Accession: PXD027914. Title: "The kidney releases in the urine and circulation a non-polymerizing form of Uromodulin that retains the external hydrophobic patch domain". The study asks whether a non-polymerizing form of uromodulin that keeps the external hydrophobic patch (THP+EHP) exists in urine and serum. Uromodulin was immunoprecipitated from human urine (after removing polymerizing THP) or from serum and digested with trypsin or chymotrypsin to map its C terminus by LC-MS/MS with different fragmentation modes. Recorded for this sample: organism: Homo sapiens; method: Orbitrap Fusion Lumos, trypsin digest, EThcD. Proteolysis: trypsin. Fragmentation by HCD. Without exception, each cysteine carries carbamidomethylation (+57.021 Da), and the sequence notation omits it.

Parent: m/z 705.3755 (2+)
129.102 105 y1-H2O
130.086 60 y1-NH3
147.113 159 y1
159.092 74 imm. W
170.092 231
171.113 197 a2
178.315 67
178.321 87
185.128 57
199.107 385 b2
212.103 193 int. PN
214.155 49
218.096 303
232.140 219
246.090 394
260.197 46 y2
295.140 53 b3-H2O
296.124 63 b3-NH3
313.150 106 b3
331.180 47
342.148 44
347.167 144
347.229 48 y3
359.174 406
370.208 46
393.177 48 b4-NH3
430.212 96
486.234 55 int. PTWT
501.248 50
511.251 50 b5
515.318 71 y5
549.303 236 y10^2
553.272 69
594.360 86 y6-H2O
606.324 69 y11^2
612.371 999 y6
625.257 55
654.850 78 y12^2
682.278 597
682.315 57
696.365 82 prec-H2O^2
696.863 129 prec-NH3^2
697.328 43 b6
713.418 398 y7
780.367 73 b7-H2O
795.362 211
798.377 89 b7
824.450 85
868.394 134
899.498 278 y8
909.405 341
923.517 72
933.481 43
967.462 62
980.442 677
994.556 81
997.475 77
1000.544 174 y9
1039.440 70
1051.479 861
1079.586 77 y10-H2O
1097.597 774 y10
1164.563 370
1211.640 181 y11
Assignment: TPNPTWTPPASIK
Probability correct: 0.99
Formula: C65H100N16O19
Calculated monoisotopic mass: 1408.7351 Da
Error: +1.0 ppm
Backbone bonds with an ion: 11 of 12
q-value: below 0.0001
Measured neutral mass: 1408.736 Da
Residues whose order the peaks leave open: P9-A10
Apparently also in the isolation window: NMLAANIGYDDGR (2+), giving y2 232.140, b2 246.090, y3 347.167, b3 359.174, b4 430.212, b5 501.248, y5 625.257, y6 682.278, y7 795.362, y8 909.405, y9 980.442, y10 1051.479, y11 1164.563